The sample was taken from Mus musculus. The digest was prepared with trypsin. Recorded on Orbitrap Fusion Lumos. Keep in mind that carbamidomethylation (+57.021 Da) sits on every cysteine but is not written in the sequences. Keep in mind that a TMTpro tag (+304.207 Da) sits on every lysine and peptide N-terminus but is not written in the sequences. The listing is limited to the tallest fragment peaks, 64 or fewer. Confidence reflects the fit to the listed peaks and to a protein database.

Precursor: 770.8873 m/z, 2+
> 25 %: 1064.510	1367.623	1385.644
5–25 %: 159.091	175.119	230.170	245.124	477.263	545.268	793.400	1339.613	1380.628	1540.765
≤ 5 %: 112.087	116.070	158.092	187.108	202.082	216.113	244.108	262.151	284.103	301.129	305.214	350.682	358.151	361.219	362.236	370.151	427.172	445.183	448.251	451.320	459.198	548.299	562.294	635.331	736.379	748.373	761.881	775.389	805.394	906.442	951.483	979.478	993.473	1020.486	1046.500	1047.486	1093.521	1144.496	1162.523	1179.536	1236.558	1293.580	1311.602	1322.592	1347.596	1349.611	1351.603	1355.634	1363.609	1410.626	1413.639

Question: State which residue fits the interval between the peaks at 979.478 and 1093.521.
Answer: The separation is 114.043, consistent with asparagine (N) at residue mass 114.043.

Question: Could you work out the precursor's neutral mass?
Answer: 1539.760 Da, found by subtracting 1.00728 from the m/z and multiplying the difference by 2.

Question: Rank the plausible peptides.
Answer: GDASTGWNSVSR, probability 0.99

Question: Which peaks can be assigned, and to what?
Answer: 112.087 imm(R-NH3), 158.092 y1-NH3, 159.091 imm(W), 175.119 y1, 187.108 int SV, 202.082 int NS, 216.113 int GW-CO, 244.108 int GW, 245.124 y2-NH3, 262.151 y2, 301.129 int WN, 305.214 tag ion, 358.151 int GWN, 361.219 y3, 362.236 b1, 445.183 int GWNS, 448.251 y4, 459.198 int TGWN, 477.263 b2, 545.268 y5-NH3, 548.299 b3, 562.294 y5, 635.331 b4, 736.379 b5, 748.373 y6, 761.881 p-H2O^2+, 775.389 b6-H2O, 793.400 b6, 805.394 y7, 906.442 y8, 951.483 a7, 979.478 b7, 993.473 y9, 1046.500 y10-H2O, 1047.486 y10-NH3, 1064.510 y10, 1093.521 b8, 1179.536 y11, 1540.765 p